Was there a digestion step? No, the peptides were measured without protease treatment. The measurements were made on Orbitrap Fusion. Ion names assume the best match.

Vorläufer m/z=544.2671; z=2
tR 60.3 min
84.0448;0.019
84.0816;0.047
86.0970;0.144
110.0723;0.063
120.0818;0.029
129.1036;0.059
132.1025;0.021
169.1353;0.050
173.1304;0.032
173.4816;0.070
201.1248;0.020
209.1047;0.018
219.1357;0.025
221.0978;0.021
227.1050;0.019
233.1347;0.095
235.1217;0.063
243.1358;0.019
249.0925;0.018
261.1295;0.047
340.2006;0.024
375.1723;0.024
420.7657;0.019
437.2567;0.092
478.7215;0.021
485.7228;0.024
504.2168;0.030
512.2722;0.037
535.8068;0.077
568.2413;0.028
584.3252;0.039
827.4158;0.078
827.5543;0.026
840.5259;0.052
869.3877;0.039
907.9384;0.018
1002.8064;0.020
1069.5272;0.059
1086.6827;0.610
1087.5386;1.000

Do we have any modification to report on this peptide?
Yes, it carries oxidation on M1.

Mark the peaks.
84.0448 -> imm E-18 | 86.0970 -> imm L/I | 110.0723 -> imm H | 120.0818 -> imm F | 132.1025 -> y1 | 233.1347 -> a2 | 261.1295 -> b2 | 340.2006 -> y3 | 375.1723 -> b3 | 437.2567 -> y4 | 478.7215 -> b8^2 | 504.2168 -> b4 | 512.2722 -> p-64^2 | 584.3252 -> y5 | 827.4158 -> y7 | 1087.5386 -> p

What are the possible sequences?
#1 M[+15.9949]LNEFPHAI (prob. 0.99)